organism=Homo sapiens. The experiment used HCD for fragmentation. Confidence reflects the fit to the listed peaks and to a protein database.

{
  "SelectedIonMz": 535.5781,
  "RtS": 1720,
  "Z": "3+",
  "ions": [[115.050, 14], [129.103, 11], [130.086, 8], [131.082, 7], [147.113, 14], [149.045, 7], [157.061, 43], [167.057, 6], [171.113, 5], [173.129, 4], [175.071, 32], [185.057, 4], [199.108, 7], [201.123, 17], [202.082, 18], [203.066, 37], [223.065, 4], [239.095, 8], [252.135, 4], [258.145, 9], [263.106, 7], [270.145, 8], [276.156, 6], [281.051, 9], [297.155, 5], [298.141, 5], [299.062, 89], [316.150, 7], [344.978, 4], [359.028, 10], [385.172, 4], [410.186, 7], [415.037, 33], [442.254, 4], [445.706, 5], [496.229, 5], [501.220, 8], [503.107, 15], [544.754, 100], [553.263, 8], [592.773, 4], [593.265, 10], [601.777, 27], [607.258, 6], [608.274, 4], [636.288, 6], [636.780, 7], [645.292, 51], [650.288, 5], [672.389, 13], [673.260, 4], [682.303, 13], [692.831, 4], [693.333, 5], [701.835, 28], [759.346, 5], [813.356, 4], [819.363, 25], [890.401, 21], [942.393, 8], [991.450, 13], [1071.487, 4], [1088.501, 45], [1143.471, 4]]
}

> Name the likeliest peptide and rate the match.
SDISNPTAHENYEK 99%

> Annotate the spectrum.
129.103 (y1-H2O), 130.086 (y1-NH3), 147.113 (y1), 171.113 (internal PT-CO), 173.129 (internal IS-CO), 175.071 (a2), 185.057 (b2-H2O), 199.108 (internal PT), 201.123 (internal IS), 202.082 (internal SN), 203.066 (b2), 252.135 (internal PTA-H2O), 258.145 (y2-H2O), 270.145 (internal PTA), 276.156 (y2), 298.141 (b3-H2O), 316.150 (b3), 385.172 (b4-H2O), 410.186 (y6++), 445.706 (y7++), 496.229 (y8++), 544.754 (y9++), 553.263 (y4), 592.773 (y10-H2O++), 593.265 (y10-NH3++), 601.777 (y10++), 636.288 (y11-H2O++), 636.780 (y11-NH3++), 645.292 (y11++), 650.288 (internal PTAHEN), 682.303 (y5), 692.831 (y12-H2O++), 693.333 (y12-H2O++ iso1), 701.835 (y12++), 759.346 (y13++), 819.363 (y6), 890.401 (y7), 991.450 (y8), 1088.501 (y9)